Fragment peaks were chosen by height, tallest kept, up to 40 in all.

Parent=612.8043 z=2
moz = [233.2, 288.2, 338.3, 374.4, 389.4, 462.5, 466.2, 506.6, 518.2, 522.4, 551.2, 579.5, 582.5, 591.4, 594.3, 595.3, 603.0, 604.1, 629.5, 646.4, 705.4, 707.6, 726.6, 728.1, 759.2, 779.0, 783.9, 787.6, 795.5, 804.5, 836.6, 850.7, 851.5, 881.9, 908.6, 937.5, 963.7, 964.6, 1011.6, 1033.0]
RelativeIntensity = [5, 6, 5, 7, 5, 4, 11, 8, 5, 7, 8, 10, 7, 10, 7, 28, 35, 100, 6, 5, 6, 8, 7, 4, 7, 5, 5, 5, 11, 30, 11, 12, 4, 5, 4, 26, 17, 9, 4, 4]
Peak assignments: y2 338.3; y3 466.2; y4 579.5; y5 707.6; y6 836.6; y7 937.5; b2 288.2; b3 389.4; b4 518.2; b5 646.4; p-H2O^2 604.1
Assignment: (+26.02)-FNTEQIQYR
Match confidence: probable
Calculated monoisotopic mass: 1223.5935 Da; Error: +0.5 ppm; Backbone bonds with an ion: 6 of 8; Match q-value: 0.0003; Source protein: Protein FAM83B (FAM83B, Q5T0W9); Organism: Homo sapiens; Order taken from the database: F1-N2, Y8-R9

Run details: The origin of the sample is Homo sapiens. Experimental condition: strain: MCF-7; material: cells; extract: immunoprecipitate, in-gel trypsin digest. Proteins were digested with trypsin. MS2 resolution: low (0.5 m/z tolerance).